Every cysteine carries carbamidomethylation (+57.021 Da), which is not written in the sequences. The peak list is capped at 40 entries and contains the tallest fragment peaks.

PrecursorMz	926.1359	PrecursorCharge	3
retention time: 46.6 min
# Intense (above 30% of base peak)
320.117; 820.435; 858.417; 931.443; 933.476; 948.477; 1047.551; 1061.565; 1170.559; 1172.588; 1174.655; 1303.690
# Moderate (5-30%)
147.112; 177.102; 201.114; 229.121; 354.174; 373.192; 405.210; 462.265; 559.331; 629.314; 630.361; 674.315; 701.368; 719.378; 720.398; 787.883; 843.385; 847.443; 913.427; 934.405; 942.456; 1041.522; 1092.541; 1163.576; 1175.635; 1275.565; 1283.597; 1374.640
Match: GFDLPECVNKDVVELLQTCLDALK (fairly confident)
PTMs: only the fixed ones
Molecular formula: C121H198N30O40S2
Monoisotopic mass: 2775.3823 Da
Backbone bonds with an ion: 10 of 23
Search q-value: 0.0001
Order taken from the database: G1-L4, P5-D11, C19-L23
Assigned peaks: 147.112 y1, 719.378 y6, 820.435 y7, 948.477 y8, 1061.565 y9, 1174.655 y10, 1303.690 y11, 1172.588 y20²⁺, 1275.565 b11, 1374.640 b12, 858.417 b15²⁺, 701.368 y6-H2O, 931.443 y8-NH3, 1163.576 y20-H2O²⁺, 177.102 a2

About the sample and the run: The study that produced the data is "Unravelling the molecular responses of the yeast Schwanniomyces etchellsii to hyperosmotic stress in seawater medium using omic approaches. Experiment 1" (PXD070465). The sample: organism: Schwanniomyces etchellsii; strain: CECT 11406; material: yeast cells. Proteins were proteolysed with trypsin. The instrument used was TripleTOF 6600+.